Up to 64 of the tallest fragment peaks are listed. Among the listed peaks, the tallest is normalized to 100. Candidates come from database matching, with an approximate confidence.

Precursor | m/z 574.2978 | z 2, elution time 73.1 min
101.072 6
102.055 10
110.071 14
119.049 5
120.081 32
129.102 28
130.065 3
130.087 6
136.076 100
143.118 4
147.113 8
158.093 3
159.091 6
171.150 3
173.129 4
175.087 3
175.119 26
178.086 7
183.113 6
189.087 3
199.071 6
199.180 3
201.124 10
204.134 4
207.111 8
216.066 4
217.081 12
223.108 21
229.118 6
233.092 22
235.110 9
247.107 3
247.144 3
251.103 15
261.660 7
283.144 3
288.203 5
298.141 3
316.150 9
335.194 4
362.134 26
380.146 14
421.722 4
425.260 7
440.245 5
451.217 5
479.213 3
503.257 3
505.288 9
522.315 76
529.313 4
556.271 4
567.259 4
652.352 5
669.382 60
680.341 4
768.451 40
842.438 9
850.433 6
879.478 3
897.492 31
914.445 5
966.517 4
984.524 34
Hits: {"YSEVFPHIR": 0.99}
Modified residues: none; Error: -1.0 ppm; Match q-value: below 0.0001; Stretches of unproven order: none
Annotated peaks:
m/z 136.076: immonium Y
m/z 522.315: y4
m/z 669.382: y5
m/z 768.451: y6
m/z 984.524: y8
m/z 120.081: immonium F
m/z 897.492: y7
m/z 362.134: b3-H2O
m/z 175.119: y1
m/z 233.092: b2-H2O
m/z 223.108: a2
m/z 251.103: b2
m/z 110.071: immonium H
m/z 380.146: b3
m/z 217.081: internal-SE
m/z 102.055: immonium E
m/z 201.124: internal-EV-CO
m/z 316.150: internal-SEV
m/z 505.288: y4-NH3
m/z 261.660: y4++
m/z 425.260: y3
m/z 229.118: internal-EV
m/z 199.071: internal-SE-H2O
m/z 288.203: y2
m/z 440.245: y7-H2O++
m/z 652.352: y5-NH3
m/z 451.217: a4
m/z 335.194: y5++
m/z 966.517: y8-H2O
m/z 189.087: internal-SE-CO
m/z 298.141: internal-SEV-H2O
m/z 879.478: y7-H2O
m/z 158.093: y1-NH3
m/z 479.213: b4
m/z 247.144: internal-VF

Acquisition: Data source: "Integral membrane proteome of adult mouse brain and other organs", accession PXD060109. The analysed material came from Mus musculus. Sample details: genotype: wild type; material: kidney; extract: integral membrane fraction (carbonate-extracted); time: adult. The protease used was trypsin.